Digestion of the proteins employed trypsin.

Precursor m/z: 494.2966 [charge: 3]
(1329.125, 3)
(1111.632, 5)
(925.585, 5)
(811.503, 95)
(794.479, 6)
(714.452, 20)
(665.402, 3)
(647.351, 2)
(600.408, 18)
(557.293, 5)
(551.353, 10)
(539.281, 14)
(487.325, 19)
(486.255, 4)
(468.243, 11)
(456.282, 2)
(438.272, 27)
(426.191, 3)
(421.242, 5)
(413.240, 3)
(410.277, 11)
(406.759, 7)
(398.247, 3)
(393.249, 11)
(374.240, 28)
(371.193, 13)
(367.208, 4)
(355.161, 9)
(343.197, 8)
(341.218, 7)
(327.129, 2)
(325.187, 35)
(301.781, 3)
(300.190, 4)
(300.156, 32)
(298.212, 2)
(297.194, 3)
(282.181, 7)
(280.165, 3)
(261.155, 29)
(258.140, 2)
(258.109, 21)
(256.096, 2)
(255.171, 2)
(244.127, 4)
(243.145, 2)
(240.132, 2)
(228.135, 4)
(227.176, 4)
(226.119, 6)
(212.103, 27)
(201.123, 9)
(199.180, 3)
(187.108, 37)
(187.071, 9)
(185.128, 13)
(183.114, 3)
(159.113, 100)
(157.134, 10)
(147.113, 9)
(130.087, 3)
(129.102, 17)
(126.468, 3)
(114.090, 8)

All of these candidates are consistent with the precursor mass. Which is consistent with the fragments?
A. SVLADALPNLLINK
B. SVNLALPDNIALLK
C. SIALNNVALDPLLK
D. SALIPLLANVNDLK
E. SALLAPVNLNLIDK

SVLADALPNLLINK, listed as A. Ion types: b and y; matched: 11 for A, 2 for B, 2 for C, 1 for D and 2 for E.

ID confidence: 99%
Peak labels:
| m/z | ion |
|---|---|
| 147.113 | y1 +K |
| 261.155 | y2 +N |
| 374.240 | y3 +I |
| 487.325 | y4 +L |
| 600.408 | y5 +L |
| 714.452 | y6 +N |
| 811.503 | y7 +P |
| 187.108 | b2 +SV |
| 300.190 | b3 +L |
| 486.255 | b5 +AD |
| 557.293 | b6 +A |
| 129.102 | y1-H2O |
| 130.087 | y1-NH3 |
| 243.145 | y2-H2O |
| 244.127 | y2-NH3 |
| 794.479 | y7-NH3 |
| 282.181 | b3-H2O |
| 468.243 | b5-H2O |
| 539.281 | b6-H2O |
| 159.113 | a2 |
| 157.134 | internal-LA-CO |
| 185.128 | internal-LA |
| 187.071 | internal-AD |
| 199.180 | internal-LL-CO |
| 212.103 | internal-PN |
| 227.176 | internal-LL |
| 228.135 | internal-NL |
| 258.109 | internal-ADA |
| 300.156 | internal-LAD |
| 325.187 | internal-LPN |
| 341.218 | internal-NLL |
| 371.193 | internal-LADA |
| 438.272 | internal-LPNL |
| 551.353 | internal-PNLLI |
| 665.402 | internal-PNLLIN |